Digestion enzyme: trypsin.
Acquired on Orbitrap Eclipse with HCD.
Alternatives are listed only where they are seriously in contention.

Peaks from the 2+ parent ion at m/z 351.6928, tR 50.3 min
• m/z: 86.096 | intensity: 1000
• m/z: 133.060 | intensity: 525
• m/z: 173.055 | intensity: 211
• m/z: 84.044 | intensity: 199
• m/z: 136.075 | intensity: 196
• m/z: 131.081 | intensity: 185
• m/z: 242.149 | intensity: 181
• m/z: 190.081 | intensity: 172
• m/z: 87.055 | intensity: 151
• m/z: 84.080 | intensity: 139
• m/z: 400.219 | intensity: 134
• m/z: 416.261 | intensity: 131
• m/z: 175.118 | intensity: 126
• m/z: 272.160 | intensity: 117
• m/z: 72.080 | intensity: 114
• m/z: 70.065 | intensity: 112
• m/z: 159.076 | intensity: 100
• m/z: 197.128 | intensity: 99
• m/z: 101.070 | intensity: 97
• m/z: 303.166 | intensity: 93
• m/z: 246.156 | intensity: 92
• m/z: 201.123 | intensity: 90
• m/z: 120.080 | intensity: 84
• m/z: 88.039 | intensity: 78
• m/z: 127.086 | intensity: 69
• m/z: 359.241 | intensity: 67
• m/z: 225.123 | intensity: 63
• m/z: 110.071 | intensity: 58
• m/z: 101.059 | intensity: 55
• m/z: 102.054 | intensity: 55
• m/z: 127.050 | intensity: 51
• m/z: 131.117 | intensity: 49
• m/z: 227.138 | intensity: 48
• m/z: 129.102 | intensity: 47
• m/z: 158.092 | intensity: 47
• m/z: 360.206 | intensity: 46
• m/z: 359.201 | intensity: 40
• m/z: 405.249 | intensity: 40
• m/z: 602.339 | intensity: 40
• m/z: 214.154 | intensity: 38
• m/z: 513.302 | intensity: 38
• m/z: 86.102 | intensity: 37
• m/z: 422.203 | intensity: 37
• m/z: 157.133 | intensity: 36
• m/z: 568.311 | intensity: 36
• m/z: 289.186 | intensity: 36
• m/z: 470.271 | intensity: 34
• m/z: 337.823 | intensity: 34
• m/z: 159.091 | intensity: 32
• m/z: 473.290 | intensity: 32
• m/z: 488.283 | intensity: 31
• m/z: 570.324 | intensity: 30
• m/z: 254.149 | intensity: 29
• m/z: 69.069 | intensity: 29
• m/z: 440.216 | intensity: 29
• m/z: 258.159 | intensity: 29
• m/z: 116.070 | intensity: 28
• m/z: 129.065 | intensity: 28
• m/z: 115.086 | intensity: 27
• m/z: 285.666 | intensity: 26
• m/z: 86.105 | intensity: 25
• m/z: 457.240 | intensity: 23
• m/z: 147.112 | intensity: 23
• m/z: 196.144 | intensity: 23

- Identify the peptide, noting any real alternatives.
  {"SAIQLGN": 0.90}

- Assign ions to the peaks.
  84.044 imm. Q-NH3, 86.096 imm. L/I, 87.055 imm. N, 101.070 imm. Q, 131.081 a2, 133.060 y1, 159.076 b2, 173.055 y2-NH3, 190.081 y2, 214.154 int. IQ-CO, 242.149 int. IQ, 254.149 b3-H2O, 272.160 b3, 303.166 y3, 400.219 b4, 513.302 b5, 570.324 b6

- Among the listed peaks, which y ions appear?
  y1, y2 and y3.

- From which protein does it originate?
  Decorin (DCN, P07585), residues 351 to 357.